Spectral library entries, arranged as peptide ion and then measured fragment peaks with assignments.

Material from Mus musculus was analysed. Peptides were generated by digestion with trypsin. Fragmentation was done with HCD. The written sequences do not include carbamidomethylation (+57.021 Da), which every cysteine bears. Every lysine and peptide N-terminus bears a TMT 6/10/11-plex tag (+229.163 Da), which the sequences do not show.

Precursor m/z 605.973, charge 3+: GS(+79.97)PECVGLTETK
102.056: 14 (imm(E))
116.017: 6
133.043: 52 (imm(C(cam)))
140.071: 6
143.119: 17 (internal-GL-28)
171.113: 7 (internal-GL)
185.093: 8
203.103: 18 (internal-TE-28)
213.088: 6 (internal-TE-18)
213.140: 50
215.140: 5 (internal-LT)
227.138: 9
230.171: 44 (intact tag)
231.098: 12 (internal-TE)
232.112: 10
254.151: 8 (internal-GLT-18)
272.161: 8 (internal-GLT)
277.662: 9
287.192: 11 (b(1))
291.167: 8
291.659: 20
314.680: 6
317.129: 7 (internal-CVG)
317.165: 6
326.169: 5
340.646: 9
345.205: 7 (y(4)-18^2+)
349.160: 5
356.214: 61 (b(2)-98)
374.224: 6
376.277: 56 (y(1))
409.277: 7
453.268: 11 (b(3)-98)
454.191: 35 (b(2))
459.314: 6 (y(2)-18)
477.325: 100 (y(2))
554.314: 6
582.309: 19 (b(4)-98)
588.357: 17 (y(3)-18)
600.320: 7
651.330: 7
652.291: 11 (a(4))
680.287: 61 (b(4))
689.404: 7 (y(4)-18)
707.416: 65 (y(4))
714.347: 13
731.297: 6
742.341: 17 (b(5)-98)
749.309: 31
760.350: 7
812.325: 13 (a(5))
813.414: 8
820.500: 6 (y(5))
822.307: 6 (b(5)-18)
840.318: 28 (b(5))
841.408: 5 (b(6)-98)
859.508: 9 (y(6)-18)
877.523: 18 (y(6))
898.432: 19 (b(7)-98)
911.391: 5 (a(6))
916.441: 11
939.385: 6 (b(6))
983.521: 5
996.408: 25 (b(7))
Match confidence: 0.99

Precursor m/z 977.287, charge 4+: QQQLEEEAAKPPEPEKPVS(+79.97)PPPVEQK
138.055: 6
167.082: 4
173.150: 4
176.160: 6
188.160: 5
195.113: 4 (internal-PP)
227.103: 4 (internal-PE)
230.171: 100 (intact tag)
248.182: 4
264.135: 5
313.244: 7
324.156: 4 (internal-PPE)
330.235: 7 (a(1))
358.230: 14 (b(1))
376.277: 10 (y(1))
463.780: 9 (y(6)^2+)
486.289: 10 (b(2))
504.337: 9 (y(2))
512.308: 6 (y(7)^2+)
584.363: 5 (internal-PEK)
586.352: 3 (a(3))
586.830: 4
614.348: 14 (b(3))
633.380: 9 (y(3))
727.434: 9 (b(4))
793.453: 16
806.950: 5
807.451: 53 (b(10)^2+)
823.505: 5 (y(11)-98^2+)
829.500: 17 (y(5))
831.472: 4
840.805: 10 (b(16)^3+)
849.506: 8
856.475: 10 (b(5))
879.516: 4
897.178: 5
906.513: 6
907.512: 11 (internal-PPEPEK)
926.553: 27 (y(6))
929.184: 12
929.520: 32
936.558: 6 (y(13)-98^2+)
952.540: 5
953.042: 50
953.292: 9
957.543: 14
961.870: 7
969.024: 8 (b(13)^2+)
985.518: 8 (b(6))
1023.607: 45 (y(7))
1049.604: 4 (y(15)-98^2+)
1075.616: 4
1092.631: 6 (y(8)-98)
1098.133: 14 (y(16)-98^2+)
1107.138: 4
1114.559: 10 (b(7))
1172.657: 12
1185.598: 8 (b(8))
1217.686: 5
1256.639: 11 (b(9))
1273.662: 7
1288.747: 9 (y(10)-98)
1456.772: 4
1613.898: 10 (b(10))
Match confidence: 0.99

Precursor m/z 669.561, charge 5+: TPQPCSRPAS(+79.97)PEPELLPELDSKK
102.056: 2 (imm(E))
110.072: 2
115.087: 3
120.081: 2
136.076: 2
167.082: 3
173.150: 3
176.160: 3
199.108: 21 (internal-PE-28)
200.642: 4
215.140: 2
226.119: 3 (internal-PQ)
227.103: 39 (internal-PE)
227.114: 2
230.171: 25 (intact tag)
278.668: 2
287.193: 5
303.224: 6 (a(1))
331.218: 20 (b(1))
340.187: 21 (internal-PEL)
376.276: 7 (y(1))
410.787: 18 (y(3)^2+)
425.596: 9 (y(7)^3+)
445.299: 7 (internal-SK)
464.218: 1
468.301: 8 (y(4)^2+)
524.844: 23 (y(5)^2+)
528.337: 2 (a(3))
528.778: 6 (b(7)^2+)
556.330: 10 (b(3))
580.359: 2 (y(6)-18^2+)
589.365: 13 (y(6)^2+)
598.824: 2
612.822: 4 (b(9)^2+)
637.023: 3
637.388: 6
637.891: 100 (y(7)^2+)
647.333: 26 (b(10)-98^2+)
663.441: 2
694.433: 10 (y(8)^2+)
695.858: 2 (b(11)-98^2+)
738.333: 2
746.384: 10
748.441: 2
750.975: 4 (y(9)^2+)
760.381: 19 (b(12)-98^2+)
769.388: 4
795.373: 4
809.369: 8 (b(12)^2+)
820.566: 2 (y(3))
859.426: 3
864.024: 4 (y(11)^2+)
873.427: 12 (b(14)-98^2+)
873.931: 14 (b(14)-98^2+ isotope)
915.973: 2
922.418: 4 (b(14)^2+)
922.916: 6 (b(14)^2+ isotope)
929.970: 5 (b(15)-98^2+)
964.437: 3
965.454: 2
1116.649: 3
1117.651: 7
1189.543: 2
1274.771: 4 (y(7))
Match confidence: 0.99